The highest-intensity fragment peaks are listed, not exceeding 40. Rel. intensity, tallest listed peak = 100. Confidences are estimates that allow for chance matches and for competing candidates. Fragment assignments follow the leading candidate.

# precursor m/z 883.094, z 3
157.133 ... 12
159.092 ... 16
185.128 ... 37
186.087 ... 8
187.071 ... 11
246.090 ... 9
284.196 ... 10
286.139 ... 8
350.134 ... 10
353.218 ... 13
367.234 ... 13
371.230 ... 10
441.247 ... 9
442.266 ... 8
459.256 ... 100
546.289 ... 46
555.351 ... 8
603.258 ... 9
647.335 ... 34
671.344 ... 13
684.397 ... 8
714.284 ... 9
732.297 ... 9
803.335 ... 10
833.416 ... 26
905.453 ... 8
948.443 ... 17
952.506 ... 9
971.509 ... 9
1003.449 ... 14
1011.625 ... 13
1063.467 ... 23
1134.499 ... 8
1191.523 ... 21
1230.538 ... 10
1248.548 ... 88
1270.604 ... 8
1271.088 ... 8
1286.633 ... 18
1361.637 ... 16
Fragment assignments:
m/z 459.256: y5
m/z 546.289: y6
m/z 647.335: y7
m/z 833.416: y8
m/z 948.443: y9
m/z 1063.467: y10
m/z 1134.499: y11
m/z 1191.523: y12
m/z 1248.548: y13
m/z 1361.637: y14
m/z 185.128: b2
m/z 284.196: b3
m/z 371.230: b4
m/z 555.351: b6
m/z 684.397: b7
m/z 1286.633: b13
m/z 441.247: y5-H2O
m/z 1230.538: y13-H2O
m/z 353.218: b4-H2O
m/z 952.506: b10-H2O
m/z 157.133: a2
m/z 186.087: int NA
m/z 187.071: int EG
m/z 246.090: int MN
m/z 286.139: int TSP
m/z 159.092: immonium W
Peptide call: IAVSLAEGTQMNAIGGADDWTSPGGTK, confident, 99%
Mods: none
Cleavages seen: 15 of 26
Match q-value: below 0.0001
Taxon: Ruegeria pomeroyi
Residues whose order the peaks leave open: I1-A2, L5-A6, G8-A13, P23-K27

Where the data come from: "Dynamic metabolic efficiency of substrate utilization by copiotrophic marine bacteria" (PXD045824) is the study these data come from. The study covers Alteromonas macleodii and Ruegeria pomeroyi DSS-3. Enzyme: trypsin. MS/MS acquired on Orbitrap Fusion.